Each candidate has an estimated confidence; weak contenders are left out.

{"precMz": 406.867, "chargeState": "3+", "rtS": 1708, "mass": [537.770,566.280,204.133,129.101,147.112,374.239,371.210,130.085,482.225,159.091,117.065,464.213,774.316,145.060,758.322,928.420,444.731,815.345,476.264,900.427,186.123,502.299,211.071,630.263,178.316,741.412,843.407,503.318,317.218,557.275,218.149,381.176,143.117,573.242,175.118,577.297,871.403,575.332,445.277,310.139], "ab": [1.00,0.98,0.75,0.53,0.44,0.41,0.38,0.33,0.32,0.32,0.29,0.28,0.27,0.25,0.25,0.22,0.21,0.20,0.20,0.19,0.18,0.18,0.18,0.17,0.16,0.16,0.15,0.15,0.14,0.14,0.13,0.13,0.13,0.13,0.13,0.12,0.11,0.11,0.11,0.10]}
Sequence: SGWRDDGAGLGK
Estimated confidence: confident, 99%
Mods: none
Monoisotopic mass: 1217.5789 Da
Bonds covered: 9 of 11
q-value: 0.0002
Precursor neutral mass: 1217.579 Da
Order not shown by the fragments: R4-D6
Interpreted peaks: 117.07 a2; 129.10 y1-H2O; 130.09 y1-NH3; 145.06 b2; 147.11 y1; 159.09 imm. W; 186.12 y2-H2O; 204.13 y2; 317.22 y3; 374.24 y4; 444.73 y9^2; 445.28 y5; 502.30 y6; 537.77 y10^2; 557.28 y11-H2O^2; 566.28 y11^2; 573.24 internal WRDD; 774.32 b7

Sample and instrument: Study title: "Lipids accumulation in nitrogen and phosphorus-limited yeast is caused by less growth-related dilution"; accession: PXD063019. Species in the dataset: Yarrowia lipolytica and Rhodotorula toruloides. Sample conditions: strain: IFO0880; material: cells; method: label-free data-dependent acquisition, Orbitrap Fusion Lumos. Digestion of the proteins employed trypsin. The data were collected using HCD fragmentation.